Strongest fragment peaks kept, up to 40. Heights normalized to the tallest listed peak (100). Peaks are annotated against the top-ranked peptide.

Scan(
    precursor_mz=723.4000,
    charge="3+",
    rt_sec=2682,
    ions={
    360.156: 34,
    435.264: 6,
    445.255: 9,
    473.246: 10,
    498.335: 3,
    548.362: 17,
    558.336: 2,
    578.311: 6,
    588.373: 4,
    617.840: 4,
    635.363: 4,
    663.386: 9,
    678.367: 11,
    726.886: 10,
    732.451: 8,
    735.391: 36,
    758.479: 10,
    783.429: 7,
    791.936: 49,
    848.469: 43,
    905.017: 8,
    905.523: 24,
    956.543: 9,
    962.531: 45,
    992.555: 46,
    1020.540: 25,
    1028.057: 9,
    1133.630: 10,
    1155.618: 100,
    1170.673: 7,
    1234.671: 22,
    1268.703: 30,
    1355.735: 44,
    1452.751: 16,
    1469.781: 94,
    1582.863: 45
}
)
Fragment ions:
* 360.16 = b3
* 473.25 = b4
* 548.36 = y4
* 578.31 = y9(2+)
* 663.39 = y5
* 678.37 = y11(2+)
* 726.89 = y12-17(2+)
* 735.39 = y12(2+)
* 783.43 = y13-17(2+)
* 791.94 = y13(2+)
* 848.47 = y14(2+)
* 905.02 = y15(2+)
* 905.52 = y7
* 962.53 = y16(2+)
* 992.56 = y8
* 1028.06 = y17(2+)
* 1155.62 = y9
* 1268.70 = y10
* 1355.74 = y11
* 1452.75 = y12-17
* 1469.78 = y12
* 1582.86 = y13
First choice: LMDIIINSLYSNKDIFLR, 99%
Modified residues: none
Formula: C99H162N24O28S
Precursor mass error: +3.3 ppm
Share of listed intensity explained: 85%
Bond coverage: 13 of 17
Residues the ladder does not order: N12-K13, I15-R18

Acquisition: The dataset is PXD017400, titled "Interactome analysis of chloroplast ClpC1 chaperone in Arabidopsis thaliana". Sample species: Arabidopsis thaliana. The sample: material: rosette leaf, StrepTactin affinity eluate. The sample was digested using trypsin. Instrument | Q Exactive.